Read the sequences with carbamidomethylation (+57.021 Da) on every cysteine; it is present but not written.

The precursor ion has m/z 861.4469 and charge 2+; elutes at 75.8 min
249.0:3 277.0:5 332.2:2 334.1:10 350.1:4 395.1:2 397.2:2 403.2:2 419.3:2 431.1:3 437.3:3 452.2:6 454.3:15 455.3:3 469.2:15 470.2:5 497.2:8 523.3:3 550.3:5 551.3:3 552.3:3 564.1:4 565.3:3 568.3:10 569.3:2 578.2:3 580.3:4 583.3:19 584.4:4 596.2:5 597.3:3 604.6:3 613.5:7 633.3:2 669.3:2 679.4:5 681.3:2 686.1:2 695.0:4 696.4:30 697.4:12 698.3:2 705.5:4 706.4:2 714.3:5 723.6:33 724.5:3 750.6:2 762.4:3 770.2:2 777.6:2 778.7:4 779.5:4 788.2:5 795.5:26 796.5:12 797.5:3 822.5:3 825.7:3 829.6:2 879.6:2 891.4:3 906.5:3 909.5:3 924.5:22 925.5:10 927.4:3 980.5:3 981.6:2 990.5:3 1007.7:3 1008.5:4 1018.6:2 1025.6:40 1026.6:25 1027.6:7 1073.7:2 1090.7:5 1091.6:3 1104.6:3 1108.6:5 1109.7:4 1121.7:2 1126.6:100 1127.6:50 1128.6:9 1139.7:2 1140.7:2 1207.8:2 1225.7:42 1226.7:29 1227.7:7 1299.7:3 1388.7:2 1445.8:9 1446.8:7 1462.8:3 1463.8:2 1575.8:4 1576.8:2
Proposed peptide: FEGYVTTEVLEGHLK
Chance of being right: 90%
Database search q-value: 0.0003
Source protein: Thioredoxin (trxA, Q600Q8)
Neutral mass: 1720.879 Da
Fragment assignments: 397.2 = y3 | 454.3 = y4 | 583.3 = y5 | 696.4 = y6 | 795.5 = y7 | 924.5 = y8 | 1025.6 = y9 | 1126.6 = y10 | 1225.7 = y11 | 1388.7 = y12 | 1445.8 = y13 | 723.6 = y13 2+ | 334.1 = b3 | 497.2 = b4 | 596.2 = b5 | 927.4 = b8 | 1139.7 = b10 | 1462.8 = b13 | 1575.8 = b14 | 437.3 = y4-NH3 | 565.3 = y5-H2O | 906.5 = y8-H2O | 1108.6 = y10-H2O | 1207.8 = y11-H2O | 578.2 = b5-H2O | 909.5 = b8-H2O | 469.2 = a4 | 568.3 = a5 | 669.3 = a6 | 455.3 = y4 isotope | 584.4 = y5 isotope | 796.5 = y7 isotope | 925.5 = y8 isotope | 1109.7 = y10-H2O isotope | 1127.6 = y10 isotope | 1140.7 = b10 isotope | 1226.7 = y11 isotope | 1446.8 = y13 isotope | 1463.8 = b13 isotope | 1576.8 = b14 isotope

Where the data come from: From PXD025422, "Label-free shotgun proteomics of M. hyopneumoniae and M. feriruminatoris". Organisms in this study: Mesomycoplasma hyopneumoniae 232 and Mycoplasma feriruminatoris. Sample conditions: strain: 232; material: cells; medium: Hayflick medium without glucose with 0.5% sodium pyruvate; time: 48 h growth. Peptides were produced with trypsin as the protease. Mass spectrometer LTQ Orbitrap Velos, fragmentation CID. The fragment scans are low resolution (about ±0.5 m/z).